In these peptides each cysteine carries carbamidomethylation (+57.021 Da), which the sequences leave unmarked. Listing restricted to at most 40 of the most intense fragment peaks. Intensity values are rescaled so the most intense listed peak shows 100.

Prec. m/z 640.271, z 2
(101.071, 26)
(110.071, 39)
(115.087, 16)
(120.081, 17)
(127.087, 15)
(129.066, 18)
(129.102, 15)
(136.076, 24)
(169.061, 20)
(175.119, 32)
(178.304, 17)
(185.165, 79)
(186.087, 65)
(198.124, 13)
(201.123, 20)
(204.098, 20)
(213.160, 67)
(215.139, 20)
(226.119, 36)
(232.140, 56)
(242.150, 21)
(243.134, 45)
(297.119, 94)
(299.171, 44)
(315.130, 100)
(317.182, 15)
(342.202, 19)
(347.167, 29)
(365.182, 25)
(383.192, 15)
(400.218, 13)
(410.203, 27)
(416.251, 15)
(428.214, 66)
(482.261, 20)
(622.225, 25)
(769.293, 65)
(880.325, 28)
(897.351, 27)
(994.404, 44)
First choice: GDLPQFCDDGR
Confidence: confident
Explained intensity: 29%
Backbone bonds with an ion: 7 of 10
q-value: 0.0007
Protein match: Basement membrane-specific heparan sulfate proteoglycan core protein-like (O3P69_003489, A0AAW0UHW4)
Ion assignments:
y6: 769.293
y2: 232.140
y8: 994.404
y1: 175.119
y3: 347.167
y7-NH3: 880.325
y7: 897.351
imm(Q): 101.071
y5: 622.225
b4-H2O: 365.182
imm(F): 120.081
b4: 383.192

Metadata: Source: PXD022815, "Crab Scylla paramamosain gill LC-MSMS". The biological source of the sample is Scylla paramamosain. Proteins were digested with trypsin. Peptides were fragmented with HCD and the spectra were recorded on Orbitrap Fusion Lumos.